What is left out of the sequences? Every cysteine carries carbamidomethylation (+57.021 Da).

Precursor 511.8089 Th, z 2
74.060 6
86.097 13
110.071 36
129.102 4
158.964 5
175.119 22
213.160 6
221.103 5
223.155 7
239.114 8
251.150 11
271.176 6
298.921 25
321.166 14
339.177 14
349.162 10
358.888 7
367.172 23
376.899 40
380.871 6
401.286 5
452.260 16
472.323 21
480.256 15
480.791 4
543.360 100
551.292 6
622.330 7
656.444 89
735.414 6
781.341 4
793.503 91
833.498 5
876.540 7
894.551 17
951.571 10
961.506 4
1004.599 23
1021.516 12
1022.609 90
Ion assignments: imm(T) at 74.06; imm(L/I) at 86.10; imm(H) at 110.07; y1 at 175.12; int(TH-18) at 221.10; int(HL-28) at 223.16; int(TH) at 239.11; int(HL) at 251.15; y2-17 at 271.18; a4 at 339.18; b4-18 at 349.16; b4 at 367.17; y3 at 401.29; a5 at 452.26; y4 at 472.32; b5 at 480.26; y5 at 543.36; b6 at 551.29; b7 at 622.33; y6 at 656.44; b8 at 735.41; y7 at 793.50; y8-18 at 876.54; y8 at 894.55; y9 at 951.57; prec at 1022.61
Possible identities:
- AGTHLAAILR: 99%
Mods: none | Calculated monoisotopic mass: 1021.6033 Da | Precursor error: -0.0 ppm | Explained intensity: 80% | Backbone bonds with an ion: 9 of 9 | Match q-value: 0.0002 | Taxon: Nitrososphaera viennensis | Neutral mass: 1021.603 Da | Order not fixed by the main ion series: none

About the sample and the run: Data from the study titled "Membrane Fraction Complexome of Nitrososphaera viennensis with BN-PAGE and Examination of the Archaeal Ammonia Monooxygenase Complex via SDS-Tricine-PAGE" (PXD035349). The sample was taken from Nitrososphaera viennensis EN76. The sample: strain: EN76; material: membrane fraction; medium: freshwater medium with ammonium chloride and pyruvate; setting: continuous bioreactor culture; extract: n-dodecyl-beta-D-maltoside solubilised membrane proteins, gel bands. Digestion protease: trypsin. Data acquired on Q Exactive HF. Fragment m/z values are singly charged equivalents where a charge could be assigned, and as recorded otherwise.